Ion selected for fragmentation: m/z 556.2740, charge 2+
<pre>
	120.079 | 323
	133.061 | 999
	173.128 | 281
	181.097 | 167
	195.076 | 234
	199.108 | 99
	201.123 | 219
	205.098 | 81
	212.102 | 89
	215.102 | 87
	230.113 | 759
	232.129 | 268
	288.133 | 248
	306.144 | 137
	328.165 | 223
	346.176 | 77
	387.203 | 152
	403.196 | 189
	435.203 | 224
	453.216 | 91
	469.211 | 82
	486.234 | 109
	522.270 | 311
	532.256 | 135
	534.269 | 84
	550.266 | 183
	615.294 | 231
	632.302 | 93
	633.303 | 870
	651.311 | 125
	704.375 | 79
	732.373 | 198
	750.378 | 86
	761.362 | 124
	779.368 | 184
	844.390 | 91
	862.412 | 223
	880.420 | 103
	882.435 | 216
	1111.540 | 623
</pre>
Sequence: TQPTFGFTVN
Probability correct: 0.99
Other candidates: none
Modifications: none; Molecular formula: C51H74N12O16; Monoisotopic mass: 1110.5346 Da; Precursor mass error: -1.0 ppm; From protein: Avidin (AVD, P02701); Protein positions: 84-93; Peptide ends: one end was not made by the enzyme; Order not shown by the fragments: T1-Q2, P3-G6
Peak identities: 120.079 (imm F), 133.061 (y_1), 212.102 (b_2-H2O), 215.102 (y_2-NH3), 230.113 (b_2), 232.129 (y_2), 288.133 (int. TFG-H2O), 306.144 (int. TFG), 328.165 (int. PTF-H2O), 346.176 (int. PTF), 403.196 (int. PTFG), 453.216 (int. TFGF), 550.266 (int. PTFGF), 632.302 (b_6), 651.311 (int. PTFGFT), 761.362 (b_7-H2O), 779.368 (b_7), 862.412 (b_8-H2O), 880.420 (b_8), 882.435 (y_8), 1111.540 (parent)

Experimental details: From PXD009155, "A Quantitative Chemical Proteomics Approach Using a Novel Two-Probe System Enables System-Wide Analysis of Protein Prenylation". The study's record names Homo sapiens and Mus musculus. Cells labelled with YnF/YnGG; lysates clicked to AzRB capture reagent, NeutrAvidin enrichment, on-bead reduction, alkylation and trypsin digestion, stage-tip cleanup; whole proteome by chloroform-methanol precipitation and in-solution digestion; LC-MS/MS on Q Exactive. Digestion enzyme: trypsin. Spectra were acquired on Q Exactive.